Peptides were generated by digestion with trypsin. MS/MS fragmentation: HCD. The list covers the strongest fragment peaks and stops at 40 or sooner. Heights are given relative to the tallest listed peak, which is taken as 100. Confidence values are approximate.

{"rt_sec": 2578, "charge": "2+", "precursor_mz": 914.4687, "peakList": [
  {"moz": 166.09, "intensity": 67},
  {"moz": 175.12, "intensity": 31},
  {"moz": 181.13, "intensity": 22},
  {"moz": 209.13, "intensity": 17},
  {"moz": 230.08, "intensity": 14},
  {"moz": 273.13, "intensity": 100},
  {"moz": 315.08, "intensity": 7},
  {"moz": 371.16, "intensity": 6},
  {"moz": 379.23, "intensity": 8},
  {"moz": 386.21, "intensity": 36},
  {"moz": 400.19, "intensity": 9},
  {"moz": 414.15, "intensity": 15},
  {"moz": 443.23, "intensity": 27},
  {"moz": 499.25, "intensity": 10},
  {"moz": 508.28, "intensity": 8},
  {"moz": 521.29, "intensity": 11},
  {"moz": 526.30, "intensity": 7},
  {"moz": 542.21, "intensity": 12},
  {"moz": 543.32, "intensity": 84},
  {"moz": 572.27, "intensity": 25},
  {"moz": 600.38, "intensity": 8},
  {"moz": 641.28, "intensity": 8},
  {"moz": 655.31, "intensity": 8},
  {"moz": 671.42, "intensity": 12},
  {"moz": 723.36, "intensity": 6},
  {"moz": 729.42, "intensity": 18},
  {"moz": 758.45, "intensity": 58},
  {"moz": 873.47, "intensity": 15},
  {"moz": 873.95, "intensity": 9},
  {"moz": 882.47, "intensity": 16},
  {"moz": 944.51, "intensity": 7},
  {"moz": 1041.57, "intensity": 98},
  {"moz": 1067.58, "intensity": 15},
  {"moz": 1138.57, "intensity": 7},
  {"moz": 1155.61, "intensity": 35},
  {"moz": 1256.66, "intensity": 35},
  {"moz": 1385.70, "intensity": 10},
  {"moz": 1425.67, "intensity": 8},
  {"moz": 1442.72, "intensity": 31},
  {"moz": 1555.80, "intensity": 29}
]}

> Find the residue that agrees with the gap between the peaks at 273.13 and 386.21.
Observed 113.08, residue mass 113.08, matched to leucine or isoleucine (L/I).

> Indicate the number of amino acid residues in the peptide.
The peptide is 17 residues long.

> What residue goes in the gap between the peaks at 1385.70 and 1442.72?
gap=57.02; residue=glycine (G); residue mass=57.02

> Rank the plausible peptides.
[Acetyl]-VMLGETNPADSKPGTIR
Estimated confidence: 99%
Also possible: n/a

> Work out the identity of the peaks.
b2 (273.13) | y10 (1041.57) | y5 (543.32) | y7 (758.45) | b3 (386.21) | y11 (1155.61) | y12 (1256.66) | y1 (175.12) | y14 (1442.72) | y15 (1555.80) | b4 (443.23) | b5 (572.27) | y8 (873.47) | y6 (671.42) | y10²⁺ (521.29) | internal-PADSK (499.25) | y13 (1385.70) | b6-H2O (655.31) | y9 (944.51) | y5-NH3 (526.30) | internal-PADS (371.16)

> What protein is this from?
Putative nucleoside diphosphate kinase (NME2P1, O60361), residues 74 to 90; number of other genes with the same peptide: 2.

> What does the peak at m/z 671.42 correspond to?
The signal at m/z 671.42 corresponds to y6, namely the last 6 residues (KPGTIR), charge 1+.